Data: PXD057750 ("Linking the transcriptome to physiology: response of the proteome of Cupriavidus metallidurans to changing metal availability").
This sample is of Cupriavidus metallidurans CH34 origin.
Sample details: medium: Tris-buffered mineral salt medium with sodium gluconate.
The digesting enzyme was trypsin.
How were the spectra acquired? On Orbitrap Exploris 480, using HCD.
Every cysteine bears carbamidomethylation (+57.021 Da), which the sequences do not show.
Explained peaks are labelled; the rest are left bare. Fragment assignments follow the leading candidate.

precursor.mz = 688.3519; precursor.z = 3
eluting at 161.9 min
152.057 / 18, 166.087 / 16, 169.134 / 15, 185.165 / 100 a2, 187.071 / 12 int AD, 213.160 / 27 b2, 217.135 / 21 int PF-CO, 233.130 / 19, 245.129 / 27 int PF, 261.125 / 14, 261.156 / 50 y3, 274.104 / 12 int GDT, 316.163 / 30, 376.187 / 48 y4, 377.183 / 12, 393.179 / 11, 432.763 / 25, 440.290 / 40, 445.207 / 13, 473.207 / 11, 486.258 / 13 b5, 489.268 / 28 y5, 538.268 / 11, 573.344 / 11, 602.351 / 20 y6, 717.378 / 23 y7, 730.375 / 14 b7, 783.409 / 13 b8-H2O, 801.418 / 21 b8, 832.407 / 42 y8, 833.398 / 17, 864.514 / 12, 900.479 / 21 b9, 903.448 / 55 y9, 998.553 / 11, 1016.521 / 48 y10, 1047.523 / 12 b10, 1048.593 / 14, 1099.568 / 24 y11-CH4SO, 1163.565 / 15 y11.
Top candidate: LVGDTPFAVM(+15.99)LADDLLDGGK [0.99]
Calculated mass: 2062.0293 Da | Bonds covered: 13 of 19 | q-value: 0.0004 | Species: Cupriavidus metallidurans | Precursor neutral mass: 2062.034 Da